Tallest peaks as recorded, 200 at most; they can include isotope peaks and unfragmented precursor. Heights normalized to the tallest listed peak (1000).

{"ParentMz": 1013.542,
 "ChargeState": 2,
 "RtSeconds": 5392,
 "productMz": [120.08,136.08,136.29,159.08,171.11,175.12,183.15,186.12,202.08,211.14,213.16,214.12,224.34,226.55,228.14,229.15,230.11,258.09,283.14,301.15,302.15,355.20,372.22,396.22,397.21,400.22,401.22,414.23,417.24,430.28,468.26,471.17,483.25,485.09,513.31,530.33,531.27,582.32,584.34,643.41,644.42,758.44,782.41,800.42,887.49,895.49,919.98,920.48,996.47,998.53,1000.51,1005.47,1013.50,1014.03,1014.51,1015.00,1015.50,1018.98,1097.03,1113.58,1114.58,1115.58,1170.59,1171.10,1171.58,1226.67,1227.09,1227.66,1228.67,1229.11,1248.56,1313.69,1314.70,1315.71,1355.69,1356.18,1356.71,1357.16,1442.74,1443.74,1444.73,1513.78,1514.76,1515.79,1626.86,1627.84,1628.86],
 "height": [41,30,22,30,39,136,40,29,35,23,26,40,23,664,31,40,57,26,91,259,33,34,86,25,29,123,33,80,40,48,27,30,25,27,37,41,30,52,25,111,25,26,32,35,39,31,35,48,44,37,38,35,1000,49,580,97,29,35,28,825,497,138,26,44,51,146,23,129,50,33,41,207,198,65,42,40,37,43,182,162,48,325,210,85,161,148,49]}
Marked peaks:
y1 +R: 175.12
y3 +LE: 417.24
y4 +I: 530.33
y5 +I: 643.41
y6 +D: 758.44
y7 +E: 887.49
y9 +PE: 1113.58
y10 +L: 1226.67
y11 +S: 1313.69
y12 +E: 1442.74
y13 +A: 1513.78
y14 +L: 1626.86
y16^2 +NV: 920.48
b3 +VSN: 301.15
b4 +V: 400.22
b5 +L: 513.31
b6 +A: 584.34
b8 +ES: 800.42
y8-18: 998.53
b3-18: 283.14
b8-18: 782.41
b9-18: 895.49
a4: 372.22
int NV-28: 186.12
int SN: 202.08
int VL: 213.16
int NV: 214.12
int SNVL: 414.23
int PEED: 471.17
b3+i: 302.15
y5+i: 644.42
y9+i: 1114.58
y9+2i: 1115.58
y11+i: 1314.70
y11+2i: 1315.71
y12+i: 1443.74
Proposed sequence: VSNVLAESLPEEDIILER, firm, 99%
Modifications: none
Chemical formula: C88H148N22O32
Theoretical neutral mass: 2025.0630 Da
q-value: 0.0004
Protein: ABC-type maltose transport systems, permease component (Ferpe_0982, H9UC49)
Residues whose order the peaks leave open: V1-S2, P10-E11, L16-E17

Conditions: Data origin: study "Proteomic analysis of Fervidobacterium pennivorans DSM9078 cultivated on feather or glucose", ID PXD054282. Sample organism: Fervidobacterium pennivorans DSM 9078. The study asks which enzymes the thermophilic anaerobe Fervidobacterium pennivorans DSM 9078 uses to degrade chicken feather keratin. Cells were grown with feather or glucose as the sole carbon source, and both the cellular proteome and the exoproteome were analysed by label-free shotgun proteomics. Cleaved with trypsin. Note that the instrument was Orbitrap Exploris 480.